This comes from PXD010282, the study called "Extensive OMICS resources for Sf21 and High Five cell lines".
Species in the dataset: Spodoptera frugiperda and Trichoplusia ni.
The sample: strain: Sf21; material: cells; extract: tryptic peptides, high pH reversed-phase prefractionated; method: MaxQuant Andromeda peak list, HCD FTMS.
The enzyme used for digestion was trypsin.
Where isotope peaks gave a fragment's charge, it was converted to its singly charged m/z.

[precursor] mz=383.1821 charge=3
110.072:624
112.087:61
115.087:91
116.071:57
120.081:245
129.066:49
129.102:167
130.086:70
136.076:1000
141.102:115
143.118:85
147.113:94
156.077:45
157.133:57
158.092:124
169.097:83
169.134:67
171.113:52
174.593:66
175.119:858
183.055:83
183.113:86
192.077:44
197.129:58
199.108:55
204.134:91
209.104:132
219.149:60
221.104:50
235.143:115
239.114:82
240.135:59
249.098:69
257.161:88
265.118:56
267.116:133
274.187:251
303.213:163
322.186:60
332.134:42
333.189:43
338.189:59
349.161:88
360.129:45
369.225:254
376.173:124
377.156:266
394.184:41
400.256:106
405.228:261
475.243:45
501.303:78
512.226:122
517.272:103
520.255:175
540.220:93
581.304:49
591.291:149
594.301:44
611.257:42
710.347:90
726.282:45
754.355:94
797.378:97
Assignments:
175.119 y1 +R
274.187 y2 +V
405.228 y3 +M
520.255 y4 +D
591.291 y5 +A
754.355 y6 +Y
394.184 b3 +QQH
158.092 y1-NH3
257.161 y2-NH3
239.114 b2-H2O
376.173 b3-H2O
377.156 b3-NH3
540.220 b4-NH3
611.257 b5-NH3
726.282 b6-NH3
110.072 imm H
112.087 imm R-NH3
136.076 imm Y
Shortlist:
1. QQHYADMVR | 0.99
Modifications: none
Calculated mass: 1146.5240 Da
Matched intensity: 53%
Bonds covered: 6 of 8
Neutral mass: 1146.524 Da